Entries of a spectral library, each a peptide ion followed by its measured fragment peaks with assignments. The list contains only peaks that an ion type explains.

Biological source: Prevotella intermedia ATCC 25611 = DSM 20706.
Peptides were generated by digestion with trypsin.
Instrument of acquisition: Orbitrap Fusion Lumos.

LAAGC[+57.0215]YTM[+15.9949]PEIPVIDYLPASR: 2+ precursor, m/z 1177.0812
175.12: 5 = y1
289.10: 4 = internal AGC[+57.0215]
324.10: 3 = internal C[+57.0215]Y
340.19: 4 = internal PEI
381.12: 3 = internal GC[+57.0215]Y
413.21: 4 = y4-NH3
425.24: 3 = internal PVID
430.24: 36 = y4
543.33: 5 = y5
608.28: 3 = a6
636.28: 3 = b6
706.39: 31 = y6
719.32: 6 = b7-H2O
737.33: 4 = b7
820.36: 6 = b8-CH4SO
821.41: 12 = y7
866.35: 3 = b8-H2O
884.36: 7 = b8
934.50: 6 = y8
1033.57: 3 = y9
1046.46: 3 = b10-CH4SO
1110.46: 3 = b10
1130.62: 78 = y10
1145.08: 11 = p-CH4SO++
1243.70: 16 = y11
1372.74: 4 = y12
1469.80: 100 = y13
1552.83: 11 = y14-CH4SO
1616.83: 6 = y14
1653.88: 10 = y15-CH4SO
1717.88: 7 = y15
1816.93: 3 = y16-CH4SO
Confidence: 99%

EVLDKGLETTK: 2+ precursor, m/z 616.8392
86.10: 18 = L/I immonium
129.10: 74 = y1-H2O
130.09: 17 = y1-NH3
147.11: 39 = y1
171.11: 9 = internal GL
201.12: 79 = a2
211.11: 18 = b2-H2O
229.12: 51 = b2
248.16: 17 = y2
324.19: 9 = b3-H2O
349.21: 16 = y3
388.73: 9 = y7++
446.24: 13 = y8++
478.25: 10 = y4
502.79: 43 = y9++
552.32: 22 = y10++
607.83: 100 = p-H2O++
648.36: 50 = y6
776.45: 35 = y7
891.48: 43 = y8
967.50: 9 = b9-H2O
1004.56: 52 = y9
Confidence: 99%

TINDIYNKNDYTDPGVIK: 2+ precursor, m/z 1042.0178
129.10: 6 = y1-H2O
147.11: 7 = y1
155.08: 5 = internal PG
187.14: 17 = a2
215.14: 15 = b2
230.08: 7 = internal ND
254.15: 17 = internal PGV
260.20: 17 = y2
329.18: 3 = b3
343.16: 8 = internal IND
367.23: 11 = internal PGVI
416.29: 3 = y4
426.20: 5 = b4-H2O
444.21: 27 = b4
513.34: 100 = y5
529.30: 6 = a5
539.28: 5 = b5-H2O
557.29: 6 = b5
628.37: 4 = y6
892.48: 6 = y8
934.95: 4 = y16++
1007.50: 3 = y9
1033.51: 3 = p-NH3++
1059.51: 3 = b9-NH3
1121.54: 9 = y10
1191.56: 4 = b10
1249.64: 4 = y11
1363.68: 10 = y12
1509.72: 3 = y13-NH3
1526.74: 14 = y13
1553.67: 6 = b13-NH3
1570.70: 22 = b13
Confidence: 99%

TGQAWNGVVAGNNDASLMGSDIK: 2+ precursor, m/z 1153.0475
147.11: 11 = y1
159.09: 13 = W immonium
258.12: 13 = internal AW
260.20: 27 = y2
271.14: 10 = internal NGV
287.13: 52 = b3
340.16: 10 = b4-H2O
358.17: 47 = b4
429.19: 10 = internal AWNG
462.26: 11 = y4
516.26: 14 = a5
519.28: 59 = y5
544.25: 18 = b5
641.27: 20 = b6-NH3
650.32: 59 = y6
658.30: 13 = b6
698.29: 26 = b7-NH3
715.32: 10 = b7
763.40: 31 = y7
796.37: 9 = b8-H2O
797.36: 18 = b8-NH3
814.39: 15 = b8
850.43: 41 = y8
921.47: 44 = y9
1036.50: 19 = y10
1150.54: 21 = y11
1264.58: 17 = y12
1304.58: 9 = y13-NH3
1321.60: 76 = y13
1392.64: 100 = y14
1474.69: 10 = y15-NH3
1491.71: 86 = y15
1590.78: 11 = y16
1647.80: 31 = y17
1761.84: 24 = y18
Confidence: 99%

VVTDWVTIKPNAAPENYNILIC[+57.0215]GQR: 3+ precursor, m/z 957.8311
136.08: 20 = Y immonium
159.09: 15 = W immonium
171.15: 47 = a2
175.12: 15 = y1
199.14: 32 = b2
283.14: 22 = internal PNA
302.11: 16 = internal DW
341.14: 23 = internal PEN
354.18: 15 = internal PNAA
403.16: 16 = internal TDW
415.22: 13 = b4
502.23: 27 = internal VTDW
520.23: 37 = y4
601.30: 13 = b5
633.31: 36 = y5
746.40: 83 = y6
783.40: 14 = b7-H2O
859.48: 18 = y7
973.53: 57 = y8
1086.56: 13 = y19++
1136.59: 36 = y9
1250.62: 28 = y10
1476.72: 100 = y12
1829.90: 26 = y16
1830.89: 37 = y16 iso1
Confidence: 99%

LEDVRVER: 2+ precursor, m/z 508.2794
86.10: 12 = L/I immonium
112.09: 3 = R-NH3 immonium
158.09: 1 = y1-NH3
175.12: 20 = y1
215.14: 11 = a2
243.13: 7 = b2
280.17: 2 = y4++
304.16: 2 = y2
321.19: 2 = y5-NH3++
329.70: 100 = y5++
358.16: 3 = b3
378.70: 1 = y6-NH3++
387.22: 17 = y6++
403.23: 4 = y3
451.74: 4 = y7++
484.29: 3 = internal VRVE
499.28: 2 = p-H2O++
499.77: 6 = p-NH3++
542.30: 4 = y4-NH3
613.33: 2 = b5
641.37: 3 = y5-NH3
756.40: 14 = y6-NH3
773.43: 1 = y6
813.45: 3 = a7
841.44: 9 = b7
885.44: 8 = y7-NH3
Confidence: 99%